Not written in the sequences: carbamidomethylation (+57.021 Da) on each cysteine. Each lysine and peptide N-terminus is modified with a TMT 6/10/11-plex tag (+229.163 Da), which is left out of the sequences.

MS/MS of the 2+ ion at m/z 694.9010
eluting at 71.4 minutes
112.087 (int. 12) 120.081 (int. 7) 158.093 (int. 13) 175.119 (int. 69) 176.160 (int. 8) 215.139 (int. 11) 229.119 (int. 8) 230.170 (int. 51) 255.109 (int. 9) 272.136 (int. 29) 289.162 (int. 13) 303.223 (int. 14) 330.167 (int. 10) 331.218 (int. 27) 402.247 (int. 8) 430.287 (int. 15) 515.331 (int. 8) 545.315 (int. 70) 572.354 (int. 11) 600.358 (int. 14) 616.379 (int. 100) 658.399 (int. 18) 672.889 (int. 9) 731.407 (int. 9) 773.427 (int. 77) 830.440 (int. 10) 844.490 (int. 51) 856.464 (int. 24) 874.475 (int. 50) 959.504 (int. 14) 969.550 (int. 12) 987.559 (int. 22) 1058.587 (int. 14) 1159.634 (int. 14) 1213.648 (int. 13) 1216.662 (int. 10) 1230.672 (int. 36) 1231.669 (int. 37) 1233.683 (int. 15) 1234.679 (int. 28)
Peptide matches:
#1 TVDIDTLINR [99%]
Modifications: only the fixed ones
Backbone bonds with an ion: 9 of 9
Protein: Mitochondrial ribosomal protein S11 (mRpS11, Q9VEN6)
Fragment ions:
| m/z | ion |
|---|---|
| 112.09 | imm(R-NH3) |
| 158.09 | y1-NH3 |
| 175.12 | y1 |
| 215.14 | internal TL |
| 229.12 | internal DI |
| 230.17 | intact tag |
| 272.14 | y2-NH3 |
| 289.16 | y2 |
| 303.22 | a1 |
| 330.17 | internal IDT |
| 331.22 | b1 |
| 402.25 | y3 |
| 430.29 | b2 |
| 515.33 | y4 |
| 545.32 | b3 |
| 616.38 | y5 |
| 658.40 | b4 |
| 731.41 | y6 |
| 773.43 | b5 |
| 844.49 | y7 |
| 856.46 | b6-H2O |
| 874.48 | b6 |
| 969.55 | b7-H2O |
| 987.56 | b7 |
| 1058.59 | y9 |

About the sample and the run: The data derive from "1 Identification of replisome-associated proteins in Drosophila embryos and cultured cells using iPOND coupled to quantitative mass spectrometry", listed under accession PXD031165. Source species: Drosophila melanogaster. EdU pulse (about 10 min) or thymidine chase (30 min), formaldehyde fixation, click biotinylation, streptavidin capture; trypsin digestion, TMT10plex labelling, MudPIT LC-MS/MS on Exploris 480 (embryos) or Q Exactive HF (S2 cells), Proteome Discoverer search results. Sample conditions: extract: iPOND streptavidin pull-down of EdU-labelled nascent chromatin; multiplexed conditions: EdU pulse and thymidine chase replicates. Digestion enzyme: trypsin. Fragmented using HCD.